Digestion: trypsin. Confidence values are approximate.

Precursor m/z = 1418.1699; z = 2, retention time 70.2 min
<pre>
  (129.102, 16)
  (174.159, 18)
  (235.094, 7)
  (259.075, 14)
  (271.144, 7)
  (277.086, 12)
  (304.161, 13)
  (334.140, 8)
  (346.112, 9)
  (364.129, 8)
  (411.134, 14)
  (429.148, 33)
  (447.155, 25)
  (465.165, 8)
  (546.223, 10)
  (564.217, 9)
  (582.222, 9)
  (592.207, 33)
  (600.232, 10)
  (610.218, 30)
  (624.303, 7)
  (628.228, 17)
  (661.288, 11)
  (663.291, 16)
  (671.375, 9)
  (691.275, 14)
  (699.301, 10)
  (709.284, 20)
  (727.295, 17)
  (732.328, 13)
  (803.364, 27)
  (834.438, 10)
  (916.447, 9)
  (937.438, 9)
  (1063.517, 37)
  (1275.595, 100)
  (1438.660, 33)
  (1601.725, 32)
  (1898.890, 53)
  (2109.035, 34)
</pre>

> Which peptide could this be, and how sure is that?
{"EM[+15.9949]STYVPLPSIYYPDFIAANQDER": "99%"}

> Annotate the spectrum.
y2 at 304.161 | y5 at 661.288 | y6 at 732.328 | y7 at 803.364 | y8 at 916.447 | y9 at 1063.517 | y11 at 1275.595 | y12 at 1438.660 | y13 at 1601.725 | y16 at 1898.890 | y18 at 2109.035 | b2 at 277.086 | b4 at 465.165 | b5 at 628.228 | b6 at 727.295 | b8 at 937.438 | b2-H2O at 259.075 | b4-H2O at 447.155 | b5-H2O at 610.218 | b6-H2O at 709.284 | a5 at 600.232 | a6 at 699.301 | internal-PSIYY at 624.303 | internal-PLPSIY at 671.375